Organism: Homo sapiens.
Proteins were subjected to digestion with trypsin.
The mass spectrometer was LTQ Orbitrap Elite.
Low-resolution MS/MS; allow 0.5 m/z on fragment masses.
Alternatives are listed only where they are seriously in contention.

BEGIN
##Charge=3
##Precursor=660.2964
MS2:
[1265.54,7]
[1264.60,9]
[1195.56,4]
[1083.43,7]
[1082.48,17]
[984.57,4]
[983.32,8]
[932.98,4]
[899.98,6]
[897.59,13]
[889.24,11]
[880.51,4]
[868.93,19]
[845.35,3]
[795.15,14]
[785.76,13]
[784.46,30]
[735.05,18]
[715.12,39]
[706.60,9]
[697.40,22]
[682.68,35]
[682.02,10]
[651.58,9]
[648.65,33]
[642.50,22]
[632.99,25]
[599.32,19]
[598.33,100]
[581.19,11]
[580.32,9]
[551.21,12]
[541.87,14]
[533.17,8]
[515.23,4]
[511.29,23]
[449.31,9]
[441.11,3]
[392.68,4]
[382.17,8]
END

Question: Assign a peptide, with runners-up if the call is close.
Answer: DSSTC[Carbamidomethyl]PGDYVLSVSENSR[Label:13C(6)]
Estimated confidence: very high

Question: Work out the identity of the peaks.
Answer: y3 382.17, y4 511.29, y5 598.33, y6 697.40, y7 784.46, y7++ 392.68, y8 897.59, y8++ 449.31, y13++ 715.12, y14++ 795.15, y15++ 845.35, y16++ 889.24, b5 551.21, b9 983.32, b10 1082.48, b10++ 541.87, b11 1195.56, b14++ 735.05, b17++ 899.98, b5-H2O 533.17, b12-H2O 1264.60, b12-H2O++ 632.99, b13-H2O++ 682.68, y10++ or y5-H2O 580.32, y5 isotope 599.32, b10 isotope 1083.43, b12-H2O isotope 1265.54

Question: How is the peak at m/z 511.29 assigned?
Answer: The annotation at m/z 511.29 is y4, which stands for the last 4 residues (ENSR), charge 1+.

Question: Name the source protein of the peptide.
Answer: Crk-like protein (CRKL, P46109), residues 40 to 57.

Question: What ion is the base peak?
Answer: The identity of the m/z 598.33 peak is y5: the last 5 residues (SENSR), charge 1+.